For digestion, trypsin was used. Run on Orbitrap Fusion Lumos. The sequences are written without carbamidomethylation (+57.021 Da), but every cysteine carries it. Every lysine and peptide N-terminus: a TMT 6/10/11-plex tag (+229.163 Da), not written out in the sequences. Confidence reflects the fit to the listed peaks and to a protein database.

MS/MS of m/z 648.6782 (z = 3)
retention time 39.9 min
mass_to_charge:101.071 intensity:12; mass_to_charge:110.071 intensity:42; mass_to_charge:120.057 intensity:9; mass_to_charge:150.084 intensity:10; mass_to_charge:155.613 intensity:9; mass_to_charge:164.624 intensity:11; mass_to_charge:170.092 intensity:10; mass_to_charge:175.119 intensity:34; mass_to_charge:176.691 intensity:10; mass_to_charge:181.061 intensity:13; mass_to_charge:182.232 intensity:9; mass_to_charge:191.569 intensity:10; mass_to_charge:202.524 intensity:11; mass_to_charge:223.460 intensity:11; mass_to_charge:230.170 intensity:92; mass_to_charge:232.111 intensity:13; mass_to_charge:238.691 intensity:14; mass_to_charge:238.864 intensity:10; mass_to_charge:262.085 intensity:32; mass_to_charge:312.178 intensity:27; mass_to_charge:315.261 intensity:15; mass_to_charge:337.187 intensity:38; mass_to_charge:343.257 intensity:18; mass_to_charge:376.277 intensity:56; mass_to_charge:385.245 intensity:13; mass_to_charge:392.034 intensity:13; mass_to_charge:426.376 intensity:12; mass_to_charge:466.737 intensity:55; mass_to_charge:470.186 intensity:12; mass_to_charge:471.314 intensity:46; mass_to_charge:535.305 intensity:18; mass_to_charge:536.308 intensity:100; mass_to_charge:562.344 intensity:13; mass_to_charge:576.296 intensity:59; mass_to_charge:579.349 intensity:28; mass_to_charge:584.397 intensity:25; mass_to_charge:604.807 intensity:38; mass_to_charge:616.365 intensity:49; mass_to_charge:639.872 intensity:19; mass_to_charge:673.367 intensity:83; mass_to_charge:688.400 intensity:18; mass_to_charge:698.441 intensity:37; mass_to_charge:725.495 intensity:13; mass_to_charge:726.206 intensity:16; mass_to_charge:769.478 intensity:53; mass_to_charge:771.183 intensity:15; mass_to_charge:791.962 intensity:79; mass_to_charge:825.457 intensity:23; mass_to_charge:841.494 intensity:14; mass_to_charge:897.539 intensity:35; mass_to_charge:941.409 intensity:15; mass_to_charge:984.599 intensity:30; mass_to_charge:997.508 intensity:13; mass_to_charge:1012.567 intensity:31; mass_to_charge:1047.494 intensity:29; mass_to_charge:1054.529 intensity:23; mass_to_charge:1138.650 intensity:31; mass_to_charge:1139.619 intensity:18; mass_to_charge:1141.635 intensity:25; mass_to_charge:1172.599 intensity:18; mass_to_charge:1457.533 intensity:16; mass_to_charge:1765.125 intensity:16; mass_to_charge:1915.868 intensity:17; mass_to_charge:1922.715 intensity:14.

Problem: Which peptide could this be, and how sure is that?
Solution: LQINAQN(deam)CVHCK
Assignment confidence: confident
Also possible: none in contention

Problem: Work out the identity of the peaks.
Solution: 376.277 -> y1, 536.308 -> y2, 673.367 -> y3, 337.187 -> y3++, 466.737 -> y5++, 1047.494 -> y6, 343.257 -> b1, 471.314 -> b2, 584.397 -> b3, 698.441 -> b4, 769.478 -> b5, 897.539 -> b6, 1012.567 -> b7, 1172.599 -> b8, 315.261 -> a1, 101.071 -> imm(Q), 110.071 -> imm(H), 230.170 -> tag ion

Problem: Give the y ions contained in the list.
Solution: y1, y2, y3, y5 and y6.

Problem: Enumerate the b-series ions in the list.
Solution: b1, b2, b3, b4, b5, b6, b7 and b8.

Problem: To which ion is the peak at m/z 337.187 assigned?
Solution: At m/z 337.187 the ion is y3++, which denotes the last 3 residues (HCK), charge 2+.